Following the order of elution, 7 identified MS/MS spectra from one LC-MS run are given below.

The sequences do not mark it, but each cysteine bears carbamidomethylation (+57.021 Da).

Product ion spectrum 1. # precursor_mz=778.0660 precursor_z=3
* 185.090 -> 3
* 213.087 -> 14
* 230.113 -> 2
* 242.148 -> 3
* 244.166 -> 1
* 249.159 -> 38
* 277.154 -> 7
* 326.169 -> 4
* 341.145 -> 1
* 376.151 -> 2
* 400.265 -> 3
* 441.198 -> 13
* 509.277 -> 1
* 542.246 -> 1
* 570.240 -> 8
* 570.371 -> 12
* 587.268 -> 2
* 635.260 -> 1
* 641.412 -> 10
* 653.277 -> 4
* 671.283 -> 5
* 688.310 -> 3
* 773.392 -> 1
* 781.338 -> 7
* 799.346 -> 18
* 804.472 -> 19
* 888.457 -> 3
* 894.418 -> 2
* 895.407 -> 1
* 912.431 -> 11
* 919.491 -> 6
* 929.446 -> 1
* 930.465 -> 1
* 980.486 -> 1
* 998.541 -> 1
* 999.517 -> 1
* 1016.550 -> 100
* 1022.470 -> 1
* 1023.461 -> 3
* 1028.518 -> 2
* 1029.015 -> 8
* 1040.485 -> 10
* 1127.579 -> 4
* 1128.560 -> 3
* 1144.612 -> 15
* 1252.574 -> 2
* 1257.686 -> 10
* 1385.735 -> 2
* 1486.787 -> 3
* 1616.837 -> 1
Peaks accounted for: 244.166: y2, 400.265: y3, 570.371: y5, 641.412: y6, 804.472: y7, 919.491: y8, 1016.550: y9, 1144.612: y10, 1257.686: y11, 1385.735: y12, 1486.787: y13, 1028.518: y18^2, 277.154: b2, 998.541: y9-H2O, 999.517: y9-NH3, 1127.579: y10-NH3, 249.159: a2, 185.090: int PD-CO, 213.087: int PD, 230.113: int TQ, 242.148: int QL, 326.169: int LPD, 341.145: int QPD, 376.151: int PDY, 441.198: int PDLD, 570.240: int PDLDE, 671.283: int PDLDET
Peptide: YLPDLDETQLQPDYAGIRPK [firm, 99%]
Mods: none
Formula: C105H162N26O34
Theoretical neutral mass: 2331.1747 Da
Share of listed intensity explained: 77%
Taxon: Sordaria macrospora

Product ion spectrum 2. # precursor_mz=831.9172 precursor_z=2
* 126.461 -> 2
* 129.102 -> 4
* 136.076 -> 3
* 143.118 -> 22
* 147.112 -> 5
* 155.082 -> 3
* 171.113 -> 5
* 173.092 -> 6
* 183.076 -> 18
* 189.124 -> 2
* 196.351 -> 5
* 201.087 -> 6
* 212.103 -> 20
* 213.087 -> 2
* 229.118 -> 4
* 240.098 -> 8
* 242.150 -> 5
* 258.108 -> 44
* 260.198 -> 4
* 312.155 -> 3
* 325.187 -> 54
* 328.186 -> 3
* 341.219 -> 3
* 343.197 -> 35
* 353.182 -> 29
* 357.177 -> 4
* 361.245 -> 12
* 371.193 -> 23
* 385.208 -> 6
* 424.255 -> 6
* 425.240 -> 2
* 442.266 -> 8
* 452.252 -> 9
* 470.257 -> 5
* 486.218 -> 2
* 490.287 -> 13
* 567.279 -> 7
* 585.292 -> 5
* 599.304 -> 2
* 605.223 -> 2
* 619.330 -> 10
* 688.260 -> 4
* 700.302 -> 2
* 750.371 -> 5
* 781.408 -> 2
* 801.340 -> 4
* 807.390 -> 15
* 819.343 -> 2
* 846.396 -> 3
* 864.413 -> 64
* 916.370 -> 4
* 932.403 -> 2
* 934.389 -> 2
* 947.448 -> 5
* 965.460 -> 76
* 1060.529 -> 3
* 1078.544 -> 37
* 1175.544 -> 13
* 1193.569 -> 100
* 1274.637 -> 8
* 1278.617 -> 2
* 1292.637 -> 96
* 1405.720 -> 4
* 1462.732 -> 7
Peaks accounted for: 147.112: y1, 260.198: y2, 361.245: y3, 490.287: y4, 619.330: y5, 750.371: y6, 807.390: y7, 864.413: y8, 965.460: y9, 1078.544: y10, 1193.569: y11, 1292.637: y12, 1405.720: y13, 201.087: b2, 258.108: b3, 371.193: b4, 470.257: b5, 585.292: b6, 129.102: y1-H2O, 846.396: y8-H2O, 947.448: y9-H2O, 1060.529: y10-H2O, 1274.637: y12-H2O, 183.076: b2-H2O, 240.098: b3-H2O, 353.182: b4-H2O, 452.252: b5-H2O, 567.279: b6-H2O, 781.408: b8-H2O, 173.092: a2, 343.197: a4, 442.266: a5, 143.118: int GI-CO, 171.113: int GI, 229.118: int DL, 242.150: int AGI, 328.186: int IVD, 341.219: int AGIV, 385.208: int GIVD
Peptide: EAGIVDLTGGMEETLK [firm, 99%]
Mods: none
Formula: C70H119N17O27S
Theoretical neutral mass: 1661.8182 Da
Share of listed intensity explained: 82%
Taxon: Sordaria macrospora

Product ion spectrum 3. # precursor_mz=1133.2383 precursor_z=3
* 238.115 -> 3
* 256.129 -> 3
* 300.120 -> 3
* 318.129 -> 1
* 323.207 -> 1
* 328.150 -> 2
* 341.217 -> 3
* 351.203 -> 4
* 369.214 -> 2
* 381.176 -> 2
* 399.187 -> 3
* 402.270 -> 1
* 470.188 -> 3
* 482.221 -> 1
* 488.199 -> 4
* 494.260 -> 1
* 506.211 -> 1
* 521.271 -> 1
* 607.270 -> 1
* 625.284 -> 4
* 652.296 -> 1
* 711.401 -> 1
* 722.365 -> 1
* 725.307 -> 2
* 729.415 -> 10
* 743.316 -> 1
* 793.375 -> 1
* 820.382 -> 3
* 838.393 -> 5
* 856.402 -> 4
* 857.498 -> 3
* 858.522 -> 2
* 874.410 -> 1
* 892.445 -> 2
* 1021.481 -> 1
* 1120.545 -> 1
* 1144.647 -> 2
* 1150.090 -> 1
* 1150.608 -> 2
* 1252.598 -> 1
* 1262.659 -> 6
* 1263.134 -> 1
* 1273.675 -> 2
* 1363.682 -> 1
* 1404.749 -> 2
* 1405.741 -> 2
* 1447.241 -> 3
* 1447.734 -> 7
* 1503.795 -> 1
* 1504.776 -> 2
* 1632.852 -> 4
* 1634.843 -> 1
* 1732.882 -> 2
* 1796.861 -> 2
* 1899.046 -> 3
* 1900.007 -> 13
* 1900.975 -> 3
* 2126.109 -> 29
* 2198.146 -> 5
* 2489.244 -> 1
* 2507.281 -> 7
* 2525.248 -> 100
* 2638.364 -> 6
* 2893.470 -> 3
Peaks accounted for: 402.270: y4, 729.415: y7, 857.498: y8, 1144.647: y11, 1273.675: y12, 1404.749: y13, 1503.795: y14, 1632.852: y15, 1900.007: y18, 2126.109: y20, 1262.659: y24^2, 318.129: b3, 506.211: b5, 874.410: b9, 711.401: y7-H2O, 2507.281: y24-NH3, 300.120: b3-H2O, 488.199: b5-H2O, 743.316: b8-H2O, 856.402: b9-H2O, 256.129: int PAS, 328.150: int PET, 369.214: int PASI, 399.187: int PETA, 494.260: int PEPAV, 625.284: int PETAPE, 1405.741: y13+i
Peptide: STESTPASIPETAPEPAVEVMESTVKPTEIAAK [good, 90%]
Mods: none
Formula: C146H241N35O55S
Theoretical neutral mass: 3396.6858 Da
Share of listed intensity explained: 39%
Taxon: Sordaria macrospora

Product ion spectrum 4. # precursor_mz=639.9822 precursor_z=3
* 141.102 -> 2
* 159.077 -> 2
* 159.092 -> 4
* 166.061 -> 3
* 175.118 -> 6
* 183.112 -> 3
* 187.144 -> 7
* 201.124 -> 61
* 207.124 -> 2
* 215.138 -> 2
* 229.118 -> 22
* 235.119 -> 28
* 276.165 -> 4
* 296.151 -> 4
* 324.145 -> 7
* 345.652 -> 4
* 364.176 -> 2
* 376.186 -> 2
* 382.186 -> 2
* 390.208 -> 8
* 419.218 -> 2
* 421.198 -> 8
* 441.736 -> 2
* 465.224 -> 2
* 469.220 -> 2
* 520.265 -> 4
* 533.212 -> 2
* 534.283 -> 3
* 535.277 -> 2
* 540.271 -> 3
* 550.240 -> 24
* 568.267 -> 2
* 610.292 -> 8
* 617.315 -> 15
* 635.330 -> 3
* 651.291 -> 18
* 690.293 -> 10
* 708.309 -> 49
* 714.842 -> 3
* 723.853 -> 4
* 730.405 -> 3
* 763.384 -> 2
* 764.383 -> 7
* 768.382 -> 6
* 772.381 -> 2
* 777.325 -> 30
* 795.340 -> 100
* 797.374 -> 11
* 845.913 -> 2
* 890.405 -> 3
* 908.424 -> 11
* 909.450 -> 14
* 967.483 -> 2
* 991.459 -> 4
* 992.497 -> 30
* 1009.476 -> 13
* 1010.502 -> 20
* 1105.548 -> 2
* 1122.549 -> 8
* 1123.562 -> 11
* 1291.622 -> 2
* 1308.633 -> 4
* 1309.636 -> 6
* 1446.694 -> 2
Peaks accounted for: 175.118: y1, 276.165: y2, 390.208: y3, 550.240: y4, 651.291: y5, 708.309: y6, 795.340: y7, 908.424: y8, 1009.476: y9, 1122.549: y10, 1308.633: y11, 229.118: b2, 376.186: b3, 610.292: b5, 909.450: b7, 1010.502: b8, 533.212: y4-NH3, 690.293: y6-H2O, 345.652: y6-H2O^2, 777.325: y7-H2O, 890.405: y8-H2O, 991.459: y9-H2O, 1291.622: y11-NH3, 714.842: y12-NH3^2, 992.497: b8-H2O, 201.124: a2, 159.077: int GT, 187.144: int IT-CO, 207.124: int PH-CO, 215.138: int IT, 235.119: int PH, 296.151: int HW-CO, 324.145: int HW, 382.186: int FPH, 421.198: int PHW, 534.283: int PHWI, 568.267: int FPHW, 635.330: int PHWIT, 159.092: imm. W, 1309.636: y11+i
Peptide: DLFPHWITISGTCNTR [firm, 99%]
Mods: only the fixed ones
Formula: C85H128N24O25S
Theoretical neutral mass: 1916.9203 Da
Share of listed intensity explained: 85%
Taxon: Sordaria macrospora

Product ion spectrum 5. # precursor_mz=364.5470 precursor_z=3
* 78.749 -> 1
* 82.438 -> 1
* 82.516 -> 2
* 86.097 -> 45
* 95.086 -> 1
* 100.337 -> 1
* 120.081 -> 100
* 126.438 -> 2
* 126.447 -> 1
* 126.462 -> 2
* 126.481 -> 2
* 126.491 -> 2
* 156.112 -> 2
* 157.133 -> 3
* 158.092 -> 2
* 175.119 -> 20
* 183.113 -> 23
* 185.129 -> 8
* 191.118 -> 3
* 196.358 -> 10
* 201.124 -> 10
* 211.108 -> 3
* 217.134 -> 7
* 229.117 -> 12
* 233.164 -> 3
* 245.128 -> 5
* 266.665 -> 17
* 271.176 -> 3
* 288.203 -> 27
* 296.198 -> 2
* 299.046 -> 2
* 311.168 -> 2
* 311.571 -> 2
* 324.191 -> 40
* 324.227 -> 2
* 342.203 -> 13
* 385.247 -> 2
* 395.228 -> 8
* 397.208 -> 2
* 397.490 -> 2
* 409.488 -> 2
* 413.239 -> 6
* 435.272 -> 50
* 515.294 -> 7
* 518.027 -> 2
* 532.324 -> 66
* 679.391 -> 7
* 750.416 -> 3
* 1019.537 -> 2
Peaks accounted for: 175.119: y1, 288.203: y2, 435.272: y3, 532.324: y4, 266.665: y4^2, 679.391: y5, 229.117: b2, 342.203: b3, 413.239: b4, 158.092: y1-NH3, 271.176: y2-NH3, 515.294: y4-NH3, 211.108: b2-H2O, 324.191: b3-H2O, 395.228: b4-H2O, 201.124: a2, 157.133: int LA-CO, 185.129: int LA, 217.134: int FP-CO, 245.128: int FP, 86.097: imm. L/I, 120.081: imm. F
Peptide: EVLAFPFLR [firm, 99%]
Mods: none
Formula: C54H82N12O12
Theoretical neutral mass: 1090.6175 Da
Share of listed intensity explained: 85%
Taxon: Sordaria macrospora

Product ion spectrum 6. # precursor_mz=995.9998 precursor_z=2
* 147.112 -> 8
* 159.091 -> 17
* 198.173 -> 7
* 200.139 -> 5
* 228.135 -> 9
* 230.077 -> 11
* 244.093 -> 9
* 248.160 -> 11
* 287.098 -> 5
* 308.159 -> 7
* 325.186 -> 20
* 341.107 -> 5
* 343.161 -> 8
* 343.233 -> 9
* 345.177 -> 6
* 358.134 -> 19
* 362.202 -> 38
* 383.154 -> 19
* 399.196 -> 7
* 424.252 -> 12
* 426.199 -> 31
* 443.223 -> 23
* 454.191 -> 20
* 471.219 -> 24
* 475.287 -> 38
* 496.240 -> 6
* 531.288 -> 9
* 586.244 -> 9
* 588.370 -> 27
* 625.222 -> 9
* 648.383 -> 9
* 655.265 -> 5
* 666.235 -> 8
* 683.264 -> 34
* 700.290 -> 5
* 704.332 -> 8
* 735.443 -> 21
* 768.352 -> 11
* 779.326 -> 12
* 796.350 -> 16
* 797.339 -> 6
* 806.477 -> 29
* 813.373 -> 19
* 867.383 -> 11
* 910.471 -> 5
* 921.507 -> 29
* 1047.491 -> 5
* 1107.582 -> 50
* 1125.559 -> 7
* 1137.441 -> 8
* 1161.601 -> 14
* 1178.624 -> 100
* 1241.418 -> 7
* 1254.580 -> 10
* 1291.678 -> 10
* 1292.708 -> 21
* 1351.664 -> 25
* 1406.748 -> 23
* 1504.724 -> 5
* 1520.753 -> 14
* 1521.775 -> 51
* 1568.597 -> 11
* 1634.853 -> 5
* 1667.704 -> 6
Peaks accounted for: 147.112: y1, 248.160: y2, 362.202: y3, 475.287: y4, 588.370: y5, 735.443: y6, 806.477: y7, 921.507: y8, 1107.582: y9, 1178.624: y10, 244.093: b3, 358.134: b4, 471.219: b5, 586.244: b6, 700.290: b7, 813.373: b8, 345.177: y3-NH3, 1161.601: y10-NH3, 341.107: b4-NH3, 454.191: b5-NH3, 683.264: b7-NH3, 796.350: b8-NH3, 867.383: b9-NH3, 443.223: a5, 200.139: int NI-CO, 228.135: int NI, 230.077: int DN, 287.098: int GDN, 343.161: int DNI, 159.091: imm. W
Peptide: AGDNIDNIAWDAFLLNTK [firm, 99%]
Mods: none
Formula: C89H135N23O29
Theoretical neutral mass: 1989.9796 Da
Share of listed intensity explained: 60%
Taxon: Sordaria macrospora

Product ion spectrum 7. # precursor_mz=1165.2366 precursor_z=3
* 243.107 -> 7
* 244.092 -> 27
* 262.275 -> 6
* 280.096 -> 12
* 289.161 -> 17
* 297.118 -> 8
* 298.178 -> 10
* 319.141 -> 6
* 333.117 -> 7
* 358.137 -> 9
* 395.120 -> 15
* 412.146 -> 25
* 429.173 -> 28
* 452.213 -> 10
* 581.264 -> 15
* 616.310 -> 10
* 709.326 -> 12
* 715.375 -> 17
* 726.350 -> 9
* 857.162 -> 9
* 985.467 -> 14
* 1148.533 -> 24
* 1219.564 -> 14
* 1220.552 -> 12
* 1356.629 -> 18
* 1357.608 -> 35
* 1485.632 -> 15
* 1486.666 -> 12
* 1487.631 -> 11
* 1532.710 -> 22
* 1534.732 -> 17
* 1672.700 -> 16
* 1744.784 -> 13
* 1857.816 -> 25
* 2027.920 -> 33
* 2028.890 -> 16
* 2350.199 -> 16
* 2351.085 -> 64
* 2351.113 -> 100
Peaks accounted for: 289.161: y2, 581.264: y4, 709.326: y5, 985.467: y7, 1148.533: y8, 1219.564: y9, 1356.629: y10, 1857.816: y14, 2027.920: y16, 2351.113: y19, 429.173: b4, 726.350: b7, 297.118: b3-NH3, 412.146: b4-NH3, 243.107: int NQ, 244.092: int QD, 319.141: int GNF, 358.137: int NQD, 616.310: int PVTGNF
Peptide: ANQDPVTGNFVPLLGIDAWEHAYYLQYENR [good, 90%]
Mods: none
Formula: C160H229N41O48
Theoretical neutral mass: 3492.6739 Da
Share of listed intensity explained: 55%
Taxon: Sordaria macrospora

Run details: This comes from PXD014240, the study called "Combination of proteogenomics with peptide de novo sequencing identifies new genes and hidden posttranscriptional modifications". The sample derives from Sordaria macrospora. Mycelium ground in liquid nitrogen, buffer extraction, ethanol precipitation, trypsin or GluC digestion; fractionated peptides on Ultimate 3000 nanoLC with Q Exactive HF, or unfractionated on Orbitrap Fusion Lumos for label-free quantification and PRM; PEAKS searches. The sample: strain: R19027 (wild type); genotype: wild type; genome: PRJNA391581; material: mycelium; time: 7 days; medium: BMM liquid medium; method: trypsin digestion, pH 8. Proteins were subjected to digestion with trypsin.